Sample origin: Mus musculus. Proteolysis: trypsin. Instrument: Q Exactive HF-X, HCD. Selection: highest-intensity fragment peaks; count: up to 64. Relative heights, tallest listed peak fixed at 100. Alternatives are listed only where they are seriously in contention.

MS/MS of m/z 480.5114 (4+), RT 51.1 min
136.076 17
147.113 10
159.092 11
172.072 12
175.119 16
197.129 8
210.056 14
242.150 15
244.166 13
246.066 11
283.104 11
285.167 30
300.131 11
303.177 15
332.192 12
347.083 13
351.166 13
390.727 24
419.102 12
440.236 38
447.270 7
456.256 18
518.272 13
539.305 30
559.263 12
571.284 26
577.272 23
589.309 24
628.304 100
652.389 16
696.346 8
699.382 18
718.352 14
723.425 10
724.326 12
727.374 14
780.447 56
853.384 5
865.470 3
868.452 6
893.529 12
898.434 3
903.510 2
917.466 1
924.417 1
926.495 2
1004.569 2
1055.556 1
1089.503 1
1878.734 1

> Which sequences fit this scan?
RALDDGVGNQLGALVHQR (0.99)

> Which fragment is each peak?
mz,ion
628.304,b6
780.447,y7
440.236,y3
539.305,y4
285.167,y2-H2O
571.284,b5
390.727,y7++
456.256,b4
699.382,a7
652.389,y5
175.119,y1
303.177,y2
242.150,int. QL
727.374,b7
172.072,int. GN
893.529,y8
300.131,int. GNQ
723.425,y6
447.270,y8++
898.434,b9
1004.569,y9-NH3
Looks chimeric with: GREFSFEAWNAK (3+), giving y1 147.113, y3 332.192, y4 518.272, b5 577.272, y5 589.309, y6 718.352, b7 853.384, b8 924.417